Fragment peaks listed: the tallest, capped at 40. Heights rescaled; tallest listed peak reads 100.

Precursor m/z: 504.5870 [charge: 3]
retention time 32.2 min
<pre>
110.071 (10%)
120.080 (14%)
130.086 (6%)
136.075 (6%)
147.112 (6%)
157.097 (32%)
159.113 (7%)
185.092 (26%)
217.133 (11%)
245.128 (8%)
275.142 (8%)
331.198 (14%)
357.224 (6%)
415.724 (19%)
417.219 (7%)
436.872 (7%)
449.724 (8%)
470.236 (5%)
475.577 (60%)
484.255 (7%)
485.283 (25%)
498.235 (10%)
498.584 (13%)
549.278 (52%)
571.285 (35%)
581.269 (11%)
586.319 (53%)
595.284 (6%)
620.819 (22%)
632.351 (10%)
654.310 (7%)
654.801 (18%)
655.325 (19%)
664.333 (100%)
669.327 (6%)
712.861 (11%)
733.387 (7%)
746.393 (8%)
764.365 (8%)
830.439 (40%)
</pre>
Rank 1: SPSVSSHPFPASPSK
Probability correct: 99%
Alternatives: nothing close
Modified residues: none | Molecular formula: C67H102N18O22 | Matched intensity: 71% | Cleavages seen: 10 of 14 | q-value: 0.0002 | Measured neutral mass: 1510.739 Da | Order not shown by the fragments: P10-S12, P13-S14
Assignments:
110.071 → imm(H)
120.080 → imm(F)
130.086 → y1-NH3
147.112 → y1
157.097 → a2
185.092 → b2
217.133 → internal PF-CO
245.128 → internal PF
331.198 → y3
415.724 → y8^2+
475.577 → y14^3+
484.255 → y9^2+
498.584 → precursor-H2O^3+
571.285 → y11^2+
586.319 → y6
595.284 → internal PSVSSH
620.819 → y12^2+
655.325 → y13-H2O^2+
664.333 → y13^2+
712.861 → y14^2+
733.387 → y7
830.439 → y8
Looks chimeric with: RSLQFNSQPNYR (3+, m/z 503.92): b3 357.224, b4 485.283, y4 549.278, b5 632.351, b6 746.393, y6 764.365

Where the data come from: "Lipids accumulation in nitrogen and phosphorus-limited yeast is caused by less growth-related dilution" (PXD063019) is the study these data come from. The study covers Yarrowia lipolytica and Rhodotorula toruloides. The protease here was trypsin. The experiment used HCD for fragmentation.